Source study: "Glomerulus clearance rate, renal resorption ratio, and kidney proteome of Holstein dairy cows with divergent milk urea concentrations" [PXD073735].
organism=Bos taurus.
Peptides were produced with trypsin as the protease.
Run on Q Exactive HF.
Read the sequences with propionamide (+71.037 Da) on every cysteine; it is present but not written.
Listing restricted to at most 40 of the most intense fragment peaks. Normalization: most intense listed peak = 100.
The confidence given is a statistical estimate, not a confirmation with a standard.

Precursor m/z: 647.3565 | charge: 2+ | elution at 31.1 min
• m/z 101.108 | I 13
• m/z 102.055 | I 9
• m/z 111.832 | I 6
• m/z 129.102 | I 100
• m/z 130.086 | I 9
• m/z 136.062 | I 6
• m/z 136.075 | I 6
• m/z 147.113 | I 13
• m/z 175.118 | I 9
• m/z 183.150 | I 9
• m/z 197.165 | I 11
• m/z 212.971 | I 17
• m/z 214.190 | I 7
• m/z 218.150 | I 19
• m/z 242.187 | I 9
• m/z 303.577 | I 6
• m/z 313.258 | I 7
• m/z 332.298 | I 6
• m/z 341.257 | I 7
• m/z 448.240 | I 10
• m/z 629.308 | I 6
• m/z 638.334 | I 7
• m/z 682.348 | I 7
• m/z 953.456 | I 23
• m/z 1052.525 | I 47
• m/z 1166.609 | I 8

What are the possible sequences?
KIVGDVAYTEAK, 99%

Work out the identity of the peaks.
{"147.11": "y(1)", "218.15": "y(2)", "448.24": "y(4)", "953.46": "y(9)", "1052.53": "y(10)", "242.19": "b(2)", "341.26": "b(3)", "129.10": "y(1)-H2O", "130.09": "y(1)-NH3", "101.11": "a(1)", "214.19": "a(2)", "313.26": "a(3)", "102.06": "imm. E", "136.08": "imm. Y"}

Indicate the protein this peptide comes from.
C-1-tetrahydrofolate synthase, cytoplasmic (MTHFD1, A4FUD0), residues 251 to 262.

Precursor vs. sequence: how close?
m/z (calc) = 647.3561; error = +0.6 ppm.